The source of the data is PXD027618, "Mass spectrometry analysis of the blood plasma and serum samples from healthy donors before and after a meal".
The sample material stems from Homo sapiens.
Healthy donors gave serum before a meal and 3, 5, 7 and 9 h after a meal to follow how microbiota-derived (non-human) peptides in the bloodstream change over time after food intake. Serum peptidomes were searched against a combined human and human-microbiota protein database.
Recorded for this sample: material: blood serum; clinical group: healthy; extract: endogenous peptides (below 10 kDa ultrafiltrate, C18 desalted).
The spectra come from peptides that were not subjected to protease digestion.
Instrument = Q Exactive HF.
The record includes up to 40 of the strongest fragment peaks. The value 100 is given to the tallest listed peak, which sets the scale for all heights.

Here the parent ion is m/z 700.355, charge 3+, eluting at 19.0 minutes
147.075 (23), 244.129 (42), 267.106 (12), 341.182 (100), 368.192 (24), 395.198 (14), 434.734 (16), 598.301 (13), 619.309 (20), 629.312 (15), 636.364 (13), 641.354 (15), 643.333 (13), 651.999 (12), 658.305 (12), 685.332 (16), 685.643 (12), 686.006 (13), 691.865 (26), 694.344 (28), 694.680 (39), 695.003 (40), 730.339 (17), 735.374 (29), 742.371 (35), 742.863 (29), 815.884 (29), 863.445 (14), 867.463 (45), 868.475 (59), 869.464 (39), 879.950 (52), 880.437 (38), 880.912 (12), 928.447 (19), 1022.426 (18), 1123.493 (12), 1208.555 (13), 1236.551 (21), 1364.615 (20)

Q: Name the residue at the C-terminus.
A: Q, that is, glutamine.

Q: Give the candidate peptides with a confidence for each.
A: TRNQETYETLKHEKPPQ
Estimated confidence: 99%
Next best: nothing close

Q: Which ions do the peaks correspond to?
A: 147.075 -> y_1 | 244.129 -> y_2 | 341.182 -> y_3 | 735.374 -> y_6 | 368.192 -> y_6²⁺ | 629.312 -> b_5 | 730.339 -> b_6 | 1123.493 -> b_9 | 815.884 -> b_13²⁺ | 879.950 -> b_14²⁺ | 742.371 -> b_12-H2O²⁺ | 742.863 -> b_12-NH3²⁺ | 694.344 -> parent-H2O³⁺ | 694.680 -> parent-NH3³⁺ | 267.106 -> internal HE

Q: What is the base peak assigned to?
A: Ion: y_3. m/z: 341.182. Corresponds to the last 3 residues (PPQ), charge 1+.

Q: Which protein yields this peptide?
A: High affinity immunoglobulin epsilon receptor subunit gamma (FCER1G, P30273), residues 70 to 86.